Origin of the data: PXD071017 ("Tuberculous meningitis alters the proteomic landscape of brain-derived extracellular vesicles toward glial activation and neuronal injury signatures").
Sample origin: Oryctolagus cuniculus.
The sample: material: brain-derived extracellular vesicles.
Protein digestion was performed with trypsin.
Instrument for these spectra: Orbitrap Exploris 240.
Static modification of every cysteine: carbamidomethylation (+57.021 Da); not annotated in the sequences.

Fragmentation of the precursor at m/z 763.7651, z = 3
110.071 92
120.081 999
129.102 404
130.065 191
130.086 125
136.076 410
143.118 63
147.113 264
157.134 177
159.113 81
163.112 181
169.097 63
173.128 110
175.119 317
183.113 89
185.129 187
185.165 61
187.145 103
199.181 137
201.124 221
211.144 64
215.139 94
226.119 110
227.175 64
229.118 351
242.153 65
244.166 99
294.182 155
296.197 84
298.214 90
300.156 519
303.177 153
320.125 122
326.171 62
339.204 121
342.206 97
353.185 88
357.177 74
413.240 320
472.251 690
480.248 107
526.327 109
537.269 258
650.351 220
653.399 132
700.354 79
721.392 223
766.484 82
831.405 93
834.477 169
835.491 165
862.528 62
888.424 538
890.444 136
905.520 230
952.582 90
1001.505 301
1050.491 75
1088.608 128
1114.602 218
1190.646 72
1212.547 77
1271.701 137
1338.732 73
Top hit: SVKPQILSVFGDIALALGGEFK [very high]
Mods: none | Precursor mass error: -2.0 ppm | Intensity explained: 45% | Bond coverage: 13 of 21 | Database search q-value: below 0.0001 | Protein match: Importin subunit beta-1 (KPNB1, G1T9F3) | Precursor neutral mass: 2288.273 Da
Peak identities:
110.071 92 ?
120.081 999 immonium F
129.102 404 y1-H2O
130.065 191 ?
130.086 125 y1-NH3
136.076 410 ?
143.118 63 ?
147.113 264 y1
157.134 177 ?
159.113 81 a2
163.112 181 ?
169.097 63 b2-H2O
173.128 110 ?
175.119 317 ?
183.113 89 ?
185.129 187 ?
185.165 61 ?
187.145 103 ?
199.181 137 ?
201.124 221 ?
211.144 64 ?
215.139 94 ?
226.119 110 ?
227.175 64 ?
229.118 351 ?
242.153 65 internal-ALG
244.166 99 ?
294.182 155 y2
296.197 84 ?
298.214 90 internal-IAL
300.156 519 internal-DIA
303.177 153 ?
320.125 122 internal-FGD
326.171 62 ?
339.204 121 internal-PQI
342.206 97 ?
353.185 88 ?
357.177 74 internal-GDIA
413.240 320 internal-DIAL
472.251 690 ?
480.248 107 y4
526.327 109 ?
537.269 258 y5
650.351 220 y6
653.399 132 b6
700.354 79 ?
721.392 223 y7
766.484 82 b7
831.405 93 ?
834.477 169 y8
835.491 165 ?
862.528 62 ?
888.424 538 ?
890.444 136 ?
905.520 230 y9
952.582 90 b9
1001.505 301 ?
1050.491 75 ?
1088.608 128 ?
1114.602 218 ?
1190.646 72 y12
1212.547 77 ?
1271.701 137 b12
1338.732 73 ?